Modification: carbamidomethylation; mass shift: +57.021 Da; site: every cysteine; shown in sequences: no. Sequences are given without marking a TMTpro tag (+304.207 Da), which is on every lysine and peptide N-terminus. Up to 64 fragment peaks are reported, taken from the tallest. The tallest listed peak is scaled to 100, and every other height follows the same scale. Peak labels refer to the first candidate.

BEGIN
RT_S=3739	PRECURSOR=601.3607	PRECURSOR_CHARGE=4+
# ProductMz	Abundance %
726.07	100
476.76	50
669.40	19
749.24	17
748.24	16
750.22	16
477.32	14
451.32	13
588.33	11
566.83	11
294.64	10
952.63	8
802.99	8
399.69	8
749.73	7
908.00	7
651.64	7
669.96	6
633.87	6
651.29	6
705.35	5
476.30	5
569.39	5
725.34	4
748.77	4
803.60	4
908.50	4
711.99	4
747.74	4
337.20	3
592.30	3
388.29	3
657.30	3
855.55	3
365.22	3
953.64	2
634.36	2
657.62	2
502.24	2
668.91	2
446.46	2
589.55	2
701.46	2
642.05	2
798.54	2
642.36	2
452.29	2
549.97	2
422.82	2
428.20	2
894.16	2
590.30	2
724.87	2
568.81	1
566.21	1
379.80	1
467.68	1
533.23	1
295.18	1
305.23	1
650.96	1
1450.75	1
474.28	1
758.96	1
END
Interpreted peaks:
294.64	y2(2+)
399.69	y4(2+)
451.32	y1
452.29	y1 isotope
476.76	y6(2+)
566.83	y10(3+)
588.33	y2
669.40	b7(2+)
705.35	b4
726.07	b8(2+)
802.99	b10(2+)
855.55	y5
908.00	b12(2+)
952.63	y6
953.64	y6 isotope
Top hit: GEVDKEAIPGPLHK
Probability: 0.99
Precursor mass error: -0.6 ppm
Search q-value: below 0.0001
From protein: Pyruvate dehydrogenase E1 component beta subunit (KY5_4134, A0A291QC07)
Residues: 183-196
Residues whose order the peaks leave open: G1-D4, K5-A7, P11-L12

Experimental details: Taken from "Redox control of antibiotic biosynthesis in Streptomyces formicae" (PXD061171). Organism of origin: Streptomyces formicae. The sample: material: whole-cell biomass; medium: SFM agar; time: 5 days growth. Digest: trypsin. The fragmentation method was CID, and the measurements were made on Orbitrap Eclipse. Fragment tolerance: 0.5 m/z.